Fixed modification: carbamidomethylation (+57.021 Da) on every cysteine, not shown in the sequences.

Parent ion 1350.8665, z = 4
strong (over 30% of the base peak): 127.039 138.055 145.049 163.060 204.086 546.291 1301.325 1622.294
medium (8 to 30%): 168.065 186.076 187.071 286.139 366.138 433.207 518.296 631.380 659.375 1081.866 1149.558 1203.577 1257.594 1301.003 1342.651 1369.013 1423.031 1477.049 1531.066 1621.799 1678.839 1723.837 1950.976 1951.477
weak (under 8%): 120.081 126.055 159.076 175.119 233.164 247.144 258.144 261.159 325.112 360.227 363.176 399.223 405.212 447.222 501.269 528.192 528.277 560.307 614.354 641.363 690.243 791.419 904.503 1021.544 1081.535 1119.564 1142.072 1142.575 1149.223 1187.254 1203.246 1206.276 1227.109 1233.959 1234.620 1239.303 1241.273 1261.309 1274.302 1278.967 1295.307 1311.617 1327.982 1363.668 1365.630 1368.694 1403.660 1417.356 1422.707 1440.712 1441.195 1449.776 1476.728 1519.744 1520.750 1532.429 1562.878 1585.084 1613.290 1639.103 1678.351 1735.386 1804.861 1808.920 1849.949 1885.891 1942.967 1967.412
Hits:
1. GEVFILPAGHPFAILSQDENFVAVGFGIHASN(+1702.58)STR: 0.90
Molecular formula: C233H359N47O99
Calculated monoisotopic mass: 5399.4502 Da
Cleavages seen: 10 of 34
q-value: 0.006
Neutral mass: 5399.437 Da
Peaks accounted for: y1 = 175.119, b2 = 187.071, b3 = 286.139, b4 = 433.207, b5 = 546.291, b6 = 659.375, b10 = 1021.544, b14 = 1449.776, b15 = 1562.878, b21²⁺ = 1142.072, b5-H2O = 528.277, b6-H2O = 641.363, a2 = 159.076, a3 = 258.144, a4 = 405.212, a5 = 518.296, a6 = 631.380, ox HexNAc fragment = 138.055, ox HexNAc-2H2O = 168.065, ox HexNAc-H2O = 186.076, ox HexNAc = 204.086, ox HexHexNAc = 366.138, ox Hex2HexNAc = 528.192, Y3³⁺ = 1422.707, Y1²⁺ = 1950.976, int(VFI) = 360.227, int(PAGH) = 363.176, imm(F) = 120.081, b21²⁺ 13C = 1142.575, Y1²⁺ 13C = 1951.477

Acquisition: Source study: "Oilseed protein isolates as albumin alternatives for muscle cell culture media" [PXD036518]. Alkaline extraction (pH 12.5), acid precipitation (pH 4.5), resolubilization at pH 7.2, 3 kDa ultrafiltration; DTT/IAA, S-trap trypsin digestion; nanoLC C18 100-min gradient, Orbitrap Exploris 480 DDA. The sample: organism: Brassica napus; material: rapeseed protein isolate; extract: alkaline extraction, acid precipitation, soluble at pH 7.2, ultrafiltration 3 kDa. Digestion enzyme: trypsin. Spectra were recorded on Orbitrap Exploris 480 using HCD fragmentation.